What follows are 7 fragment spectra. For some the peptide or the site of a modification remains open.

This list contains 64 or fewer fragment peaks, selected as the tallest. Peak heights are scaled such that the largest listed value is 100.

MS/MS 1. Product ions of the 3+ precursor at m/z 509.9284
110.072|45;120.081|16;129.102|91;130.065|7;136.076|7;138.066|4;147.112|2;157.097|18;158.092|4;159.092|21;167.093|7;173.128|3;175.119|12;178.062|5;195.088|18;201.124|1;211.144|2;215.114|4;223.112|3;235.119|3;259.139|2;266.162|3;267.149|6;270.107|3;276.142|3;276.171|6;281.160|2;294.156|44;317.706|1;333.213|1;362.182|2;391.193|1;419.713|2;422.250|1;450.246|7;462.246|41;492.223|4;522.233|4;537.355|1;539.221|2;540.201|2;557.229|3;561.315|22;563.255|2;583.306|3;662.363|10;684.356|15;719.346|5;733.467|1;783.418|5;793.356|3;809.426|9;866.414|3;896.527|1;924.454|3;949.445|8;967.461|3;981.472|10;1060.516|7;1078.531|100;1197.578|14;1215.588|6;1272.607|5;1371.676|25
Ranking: {"GVVGHPGDFTVWTR": "99%"}
Formula: C70H102N20O19
Error: +0.2 ppm
Peak assignments:
110.072|45 = imm(H);120.081|16 = imm(F);129.102|91 = a2;130.065|7 = unknown;136.076|7 = unknown;138.066|4 = unknown;147.112|2 = unknown;157.097|18 = b2;158.092|4 = y1-NH3;159.092|21 = imm(W);167.093|7 = internal GH-CO;173.128|3 = internal TV-CO;175.119|12 = y1;178.062|5 = unknown;195.088|18 = internal GH;201.124|1 = internal TV;211.144|2 = unknown;215.114|4 = unknown;223.112|3 = y3-NH3 2+;235.119|3 = internal HP;259.139|2 = y2-NH3;266.162|3 = unknown;267.149|6 = unknown;270.107|3 = internal PGD;276.142|3 = unknown;276.171|6 = y2;281.160|2 = y4 2+;294.156|44 = internal VGH;317.706|1 = unknown;333.213|1 = unknown;362.182|2 = unknown;391.193|1 = unknown;419.713|2 = unknown;422.250|1 = a5;450.246|7 = b5;462.246|41 = y3;492.223|4 = unknown;522.233|4 = unknown;537.355|1 = unknown;539.221|2 = unknown;540.201|2 = unknown;557.229|3 = unknown;561.315|22 = y4;563.255|2 = unknown;583.306|3 = unknown;662.363|10 = y5;684.356|15 = unknown;719.346|5 = b8;733.467|1 = unknown;783.418|5 = unknown;793.356|3 = unknown;809.426|9 = y6;866.414|3 = b9;896.527|1 = unknown;924.454|3 = y7;949.445|8 = b10-H2O;967.461|3 = b10;981.472|10 = y8;1060.516|7 = y9-H2O;1078.531|100 = y9;1197.578|14 = y10-H2O;1215.588|6 = y10;1272.607|5 = y11;1371.676|25 = y12

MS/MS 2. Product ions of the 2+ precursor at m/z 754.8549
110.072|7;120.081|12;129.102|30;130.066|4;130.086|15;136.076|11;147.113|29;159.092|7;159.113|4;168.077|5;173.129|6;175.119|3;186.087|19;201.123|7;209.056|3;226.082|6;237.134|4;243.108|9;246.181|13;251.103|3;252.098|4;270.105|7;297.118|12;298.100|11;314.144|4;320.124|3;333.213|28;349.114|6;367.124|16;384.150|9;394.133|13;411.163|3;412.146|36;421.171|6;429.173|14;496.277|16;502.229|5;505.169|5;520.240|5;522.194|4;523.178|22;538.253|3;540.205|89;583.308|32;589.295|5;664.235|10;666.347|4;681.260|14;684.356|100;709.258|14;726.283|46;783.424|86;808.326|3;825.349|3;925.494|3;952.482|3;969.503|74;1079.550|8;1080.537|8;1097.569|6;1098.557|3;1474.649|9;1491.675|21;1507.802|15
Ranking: {"(pyro)-QDANQWVTSYSVK": "99%"}
Formula: C67H97N17O23
Error: +0.6 ppm
Peak assignments:
110.072|7 = unknown;120.081|12 = unknown;129.102|30 = y1-H2O;130.066|4 = unknown;130.086|15 = y1-NH3;136.076|11 = imm(Y);147.113|29 = y1;159.092|7 = imm(W);159.113|4 = unknown;168.077|5 = unknown;173.129|6 = internal VT-CO;175.119|3 = unknown;186.087|19 = internal AN;201.123|7 = internal VT;209.056|3 = b2-H2O;226.082|6 = unknown;237.134|4 = unknown;243.108|9 = internal NQ;246.181|13 = y2;251.103|3 = internal SY;252.098|4 = unknown;270.105|7 = a3;297.118|12 = unknown;298.100|11 = b3;314.144|4 = internal ANQ;320.124|3 = unknown;333.213|28 = y3;349.114|6 = unknown;367.124|16 = unknown;384.150|9 = a4;394.133|13 = b4-H2O;411.163|3 = unknown;412.146|36 = b4;421.171|6 = unknown;429.173|14 = internal DANQ;496.277|16 = y4;502.229|5 = unknown;505.169|5 = unknown;520.240|5 = unknown;522.194|4 = b5-H2O;523.178|22 = b5-NH3;538.253|3 = unknown;540.205|89 = b5;583.308|32 = y5;589.295|5 = unknown;664.235|10 = unknown;666.347|4 = y6-H2O;681.260|14 = unknown;684.356|100 = y6;709.258|14 = b6-NH3;726.283|46 = b6;783.424|86 = y7;808.326|3 = b7-NH3;825.349|3 = b7;925.494|3 = unknown;952.482|3 = y8-NH3;969.503|74 = y8;1079.550|8 = y9-H2O;1080.537|8 = y9-NH3;1097.569|6 = y9;1098.557|3 = unknown;1474.649|9 = unknown;1491.675|21 = unknown;1507.802|15 = unknown

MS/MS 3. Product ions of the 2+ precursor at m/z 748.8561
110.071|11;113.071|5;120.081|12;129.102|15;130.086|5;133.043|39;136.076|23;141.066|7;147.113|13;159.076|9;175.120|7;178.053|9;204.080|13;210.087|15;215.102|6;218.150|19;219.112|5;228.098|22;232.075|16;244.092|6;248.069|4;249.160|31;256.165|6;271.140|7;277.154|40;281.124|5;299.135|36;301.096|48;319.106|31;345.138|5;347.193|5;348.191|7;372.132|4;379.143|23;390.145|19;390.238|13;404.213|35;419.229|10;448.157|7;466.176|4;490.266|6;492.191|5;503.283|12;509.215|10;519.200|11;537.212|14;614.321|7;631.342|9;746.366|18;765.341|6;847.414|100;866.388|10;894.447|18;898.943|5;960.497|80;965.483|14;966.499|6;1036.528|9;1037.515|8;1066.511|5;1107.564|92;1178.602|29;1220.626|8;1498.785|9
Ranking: {"ASC(cam)AFITDQVGEAK": "99%"}
Formula: C63H101N17O23S
Error: -0.0 ppm
Peak assignments:
110.071|11 = unknown;113.071|5 = unknown;120.081|12 = imm(F);129.102|15 = y1-H2O;130.086|5 = y1-NH3;133.043|39 = imm(C(cam));136.076|23 = unknown;141.066|7 = b2-H2O;147.113|13 = y1;159.076|9 = b2;175.120|7 = unknown;178.053|9 = unknown;204.080|13 = internal C(cam)A-CO;210.087|15 = unknown;215.102|6 = unknown;218.150|19 = y2;219.112|5 = internal AF;228.098|22 = unknown;232.075|16 = internal C(cam)A;244.092|6 = internal DQ;248.069|4 = internal SC(cam);249.160|31 = unknown;256.165|6 = unknown;271.140|7 = unknown;277.154|40 = unknown;281.124|5 = unknown;299.135|36 = unknown;301.096|48 = b3-H2O;319.106|31 = b3;345.138|5 = internal TDQ;347.193|5 = y3;348.191|7 = unknown;372.132|4 = b4-H2O;379.143|23 = internal C(cam)AF;390.145|19 = b4;390.238|13 = unknown;404.213|35 = y4;419.229|10 = unknown;448.157|7 = unknown;466.176|4 = internal SC(cam)AF;490.266|6 = unknown;492.191|5 = unknown;503.283|12 = y5;509.215|10 = a5;519.200|11 = b5-H2O;537.212|14 = b5;614.321|7 = unknown;631.342|9 = y6;746.366|18 = y7;765.341|6 = unknown;847.414|100 = y8;866.388|10 = unknown;894.447|18 = unknown;898.943|5 = unknown;960.497|80 = y9;965.483|14 = unknown;966.499|6 = unknown;1036.528|9 = unknown;1037.515|8 = unknown;1066.511|5 = unknown;1107.564|92 = y10;1178.602|29 = y11;1220.626|8 = unknown;1498.785|9 = unknown

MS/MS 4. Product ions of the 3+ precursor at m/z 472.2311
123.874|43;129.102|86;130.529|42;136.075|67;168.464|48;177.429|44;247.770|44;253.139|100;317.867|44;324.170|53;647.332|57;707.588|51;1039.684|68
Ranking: {"KPYSEYC(cam)SRPK": "60%"}
Peak assignments:
123.874|43 = unknown;129.102|86 = y1-H2O;130.529|42 = unknown;136.075|67 = imm(Y);168.464|48 = unknown;177.429|44 = unknown;247.770|44 = unknown;253.139|100 = unknown;317.867|44 = unknown;324.170|53 = y5 2+;647.332|57 = y5;707.588|51 = unknown;1039.684|68 = unknown

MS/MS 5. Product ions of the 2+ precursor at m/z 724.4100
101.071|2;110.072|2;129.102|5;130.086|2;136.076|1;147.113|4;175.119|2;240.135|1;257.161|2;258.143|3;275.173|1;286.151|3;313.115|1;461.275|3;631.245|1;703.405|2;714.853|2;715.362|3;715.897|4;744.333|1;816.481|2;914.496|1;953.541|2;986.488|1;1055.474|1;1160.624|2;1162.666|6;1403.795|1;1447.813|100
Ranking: {"(ac)-SRPTGHLLQQLR": "90%"}
Formula: C62H106N22O18
Error: -0.1 ppm
Peak assignments:
101.071|2 = imm(Q);110.072|2 = imm(H);129.102|5 = unknown;130.086|2 = unknown;136.076|1 = unknown;147.113|4 = unknown;175.119|2 = y1;240.135|1 = unknown;257.161|2 = unknown;258.143|3 = unknown;275.173|1 = unknown;286.151|3 = b2;313.115|1 = unknown;461.275|3 = unknown;631.245|1 = unknown;703.405|2 = unknown;714.853|2 = unknown;715.362|3 = unknown;715.897|4 = precursor-NH3 2+;744.333|1 = unknown;816.481|2 = unknown;914.496|1 = unknown;953.541|2 = unknown;986.488|1 = unknown;1055.474|1 = unknown;1160.624|2 = b10;1162.666|6 = y10;1403.795|1 = unknown;1447.813|100 = precursor

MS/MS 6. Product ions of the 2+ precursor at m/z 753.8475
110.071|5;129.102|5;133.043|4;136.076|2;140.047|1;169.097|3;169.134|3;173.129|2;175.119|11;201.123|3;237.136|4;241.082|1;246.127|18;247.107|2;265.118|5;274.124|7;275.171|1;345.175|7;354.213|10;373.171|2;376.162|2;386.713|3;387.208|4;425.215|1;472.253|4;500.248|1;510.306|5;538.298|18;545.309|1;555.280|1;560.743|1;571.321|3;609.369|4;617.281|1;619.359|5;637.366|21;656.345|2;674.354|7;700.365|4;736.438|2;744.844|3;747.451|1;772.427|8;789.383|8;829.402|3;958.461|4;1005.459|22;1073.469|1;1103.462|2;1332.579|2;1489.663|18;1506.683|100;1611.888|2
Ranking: {"C(cam)LLDTDDEVRDR": "99%"}
Formula: C59H99N19O25S
Error: +1.6 ppm
Peak assignments:
110.071|5 = unknown;129.102|5 = unknown;133.043|4 = a1;136.076|2 = unknown;140.047|1 = unknown;169.097|3 = unknown;169.134|3 = unknown;173.129|2 = unknown;175.119|11 = y1;201.123|3 = unknown;237.136|4 = unknown;241.082|1 = unknown;246.127|18 = a2;247.107|2 = unknown;265.118|5 = unknown;274.124|7 = b2;275.171|1 = unknown;345.175|7 = unknown;354.213|10 = unknown;373.171|2 = unknown;376.162|2 = unknown;386.713|3 = unknown;387.208|4 = b3;425.215|1 = unknown;472.253|4 = unknown;500.248|1 = internal DEVR;510.306|5 = unknown;538.298|18 = unknown;545.309|1 = y4;555.280|1 = unknown;560.743|1 = y9 2+;571.321|3 = unknown;609.369|4 = unknown;617.281|1 = y10 2+;619.359|5 = unknown;637.366|21 = unknown;656.345|2 = y5-H2O;674.354|7 = y5;700.365|4 = unknown;736.438|2 = unknown;744.844|3 = precursor-H2O 2+;747.451|1 = unknown;772.427|8 = unknown;789.383|8 = y6;829.402|3 = unknown;958.461|4 = unknown;1005.459|22 = y8;1073.469|1 = unknown;1103.462|2 = y9-NH3;1332.579|2 = b11;1489.663|18 = unknown;1506.683|100 = precursor;1611.888|2 = unknown

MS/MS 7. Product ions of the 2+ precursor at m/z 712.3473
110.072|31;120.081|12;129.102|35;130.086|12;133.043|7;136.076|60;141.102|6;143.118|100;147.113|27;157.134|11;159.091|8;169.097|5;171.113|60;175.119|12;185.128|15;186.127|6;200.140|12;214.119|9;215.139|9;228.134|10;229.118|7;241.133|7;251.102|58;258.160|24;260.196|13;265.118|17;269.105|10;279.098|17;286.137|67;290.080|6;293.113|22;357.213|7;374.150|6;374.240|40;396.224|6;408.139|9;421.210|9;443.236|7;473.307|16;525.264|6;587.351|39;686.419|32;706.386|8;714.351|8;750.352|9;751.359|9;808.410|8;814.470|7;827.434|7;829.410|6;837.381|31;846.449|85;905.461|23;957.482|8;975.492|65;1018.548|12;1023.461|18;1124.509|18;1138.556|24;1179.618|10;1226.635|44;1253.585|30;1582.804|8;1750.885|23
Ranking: {"GLDYEC(cam)VNVNLK": "99%"}
Formula: C61H98N16O21S
Error: -0.9 ppm
Peak assignments:
110.072|31 = unknown;120.081|12 = unknown;129.102|35 = y1-H2O;130.086|12 = y1-NH3;133.043|7 = imm(C(cam));136.076|60 = imm(Y);141.102|6 = unknown;143.118|100 = a2;147.113|27 = y1;157.134|11 = unknown;159.091|8 = unknown;169.097|5 = unknown;171.113|60 = b2;175.119|12 = unknown;185.128|15 = unknown;186.127|6 = unknown;200.140|12 = internal NL-CO;214.119|9 = internal VN;215.139|9 = unknown;228.134|10 = internal NL;229.118|7 = internal LD;241.133|7 = unknown;251.102|58 = internal DY-CO;258.160|24 = unknown;260.196|13 = y2;265.118|17 = internal YE-CO;269.105|10 = unknown;279.098|17 = internal DY;286.137|67 = b3;290.080|6 = internal EC(cam);293.113|22 = internal YE;357.213|7 = y3-NH3;374.150|6 = internal C(cam)VN;374.240|40 = y3;396.224|6 = unknown;408.139|9 = internal DYE;421.210|9 = unknown;443.236|7 = unknown;473.307|16 = y4;525.264|6 = unknown;587.351|39 = y5;686.419|32 = y6;706.386|8 = unknown;714.351|8 = unknown;750.352|9 = unknown;751.359|9 = unknown;808.410|8 = unknown;814.470|7 = unknown;827.434|7 = unknown;829.410|6 = unknown;837.381|31 = unknown;846.449|85 = y7;905.461|23 = unknown;957.482|8 = y8-H2O;975.492|65 = y8;1018.548|12 = unknown;1023.461|18 = unknown;1124.509|18 = unknown;1138.556|24 = y9;1179.618|10 = unknown;1226.635|44 = unknown;1253.585|30 = y10;1582.804|8 = unknown;1750.885|23 = unknown

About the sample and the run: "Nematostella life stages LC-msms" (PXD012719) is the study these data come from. This one is from Nematostella vectensis. Digestion: trypsin. These spectra were measured on Q Exactive. Where isotope peaks gave a fragment's charge, it was converted to its singly charged m/z.